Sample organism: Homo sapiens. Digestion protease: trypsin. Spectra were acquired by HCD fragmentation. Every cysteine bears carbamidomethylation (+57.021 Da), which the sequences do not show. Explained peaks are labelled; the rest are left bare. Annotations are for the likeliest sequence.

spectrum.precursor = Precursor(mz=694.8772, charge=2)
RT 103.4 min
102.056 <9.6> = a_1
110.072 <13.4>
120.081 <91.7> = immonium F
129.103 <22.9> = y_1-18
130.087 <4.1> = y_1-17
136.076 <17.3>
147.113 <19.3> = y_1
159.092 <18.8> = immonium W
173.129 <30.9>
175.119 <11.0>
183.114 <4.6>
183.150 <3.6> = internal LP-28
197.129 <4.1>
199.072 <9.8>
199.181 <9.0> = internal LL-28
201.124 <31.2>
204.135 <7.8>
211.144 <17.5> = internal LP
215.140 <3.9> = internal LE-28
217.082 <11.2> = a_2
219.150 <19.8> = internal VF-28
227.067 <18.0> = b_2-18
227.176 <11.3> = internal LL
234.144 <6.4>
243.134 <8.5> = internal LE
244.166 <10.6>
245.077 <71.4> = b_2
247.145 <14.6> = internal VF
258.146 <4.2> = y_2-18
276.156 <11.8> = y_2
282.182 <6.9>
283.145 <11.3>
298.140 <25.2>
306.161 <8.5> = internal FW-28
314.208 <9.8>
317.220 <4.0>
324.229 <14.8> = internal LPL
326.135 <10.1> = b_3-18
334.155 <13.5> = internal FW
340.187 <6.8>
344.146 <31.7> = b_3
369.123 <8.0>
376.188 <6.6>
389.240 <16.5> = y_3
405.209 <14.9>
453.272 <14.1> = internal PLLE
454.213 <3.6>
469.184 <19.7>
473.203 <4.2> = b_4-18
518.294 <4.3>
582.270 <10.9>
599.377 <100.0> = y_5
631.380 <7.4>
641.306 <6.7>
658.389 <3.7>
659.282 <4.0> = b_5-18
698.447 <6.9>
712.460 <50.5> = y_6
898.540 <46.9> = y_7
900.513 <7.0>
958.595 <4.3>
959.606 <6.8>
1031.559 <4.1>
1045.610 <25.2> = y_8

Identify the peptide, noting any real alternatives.
#1 EDVFWLPLLEK [very strong]